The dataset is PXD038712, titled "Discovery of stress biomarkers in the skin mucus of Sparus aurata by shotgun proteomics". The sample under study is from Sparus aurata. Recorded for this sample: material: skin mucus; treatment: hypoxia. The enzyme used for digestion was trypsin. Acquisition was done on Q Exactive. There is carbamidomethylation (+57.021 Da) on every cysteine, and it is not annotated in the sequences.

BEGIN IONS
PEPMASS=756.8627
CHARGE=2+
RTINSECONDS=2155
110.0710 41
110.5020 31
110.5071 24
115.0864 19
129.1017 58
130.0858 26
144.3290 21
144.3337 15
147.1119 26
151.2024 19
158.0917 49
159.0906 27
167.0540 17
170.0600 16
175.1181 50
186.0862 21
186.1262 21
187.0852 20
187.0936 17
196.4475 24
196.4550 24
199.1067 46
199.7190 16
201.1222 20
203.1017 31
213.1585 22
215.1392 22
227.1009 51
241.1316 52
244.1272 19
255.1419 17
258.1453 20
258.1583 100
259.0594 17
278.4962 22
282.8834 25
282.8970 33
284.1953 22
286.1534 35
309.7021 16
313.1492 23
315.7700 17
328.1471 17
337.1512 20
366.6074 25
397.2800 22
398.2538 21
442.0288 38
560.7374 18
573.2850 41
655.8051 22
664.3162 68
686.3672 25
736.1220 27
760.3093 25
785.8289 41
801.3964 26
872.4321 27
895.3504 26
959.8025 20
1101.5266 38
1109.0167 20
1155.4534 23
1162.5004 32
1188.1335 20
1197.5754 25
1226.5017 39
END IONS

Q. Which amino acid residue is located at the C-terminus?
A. Lysine [K].

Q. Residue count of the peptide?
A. A total of 14 residues.

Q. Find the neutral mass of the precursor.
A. 1511.711 Da, where the mass equals 2 times (m/z − 1.00728).

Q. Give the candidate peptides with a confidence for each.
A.
- NAPETQADLPEAEK [firm]

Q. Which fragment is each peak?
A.
| m/z | ion |
|---|---|
| 129.1017 | y1-H2O |
| 130.0858 | y1-NH3 |
| 147.1119 | y1 |
| 158.0917 | a2 |
| 186.0862 | b2 |
| 255.1419 | a3 |
| 258.1453 | y2-H2O |
| 328.1471 | int. PET |
| 573.2850 | y5 |
| 655.8051 | y12-NH3²⁺ |
| 664.3162 | y12²⁺ |
| 686.3672 | y6 |
| 801.3964 | y7 |
| 872.4321 | y8 |
| 1101.5266 | y10 |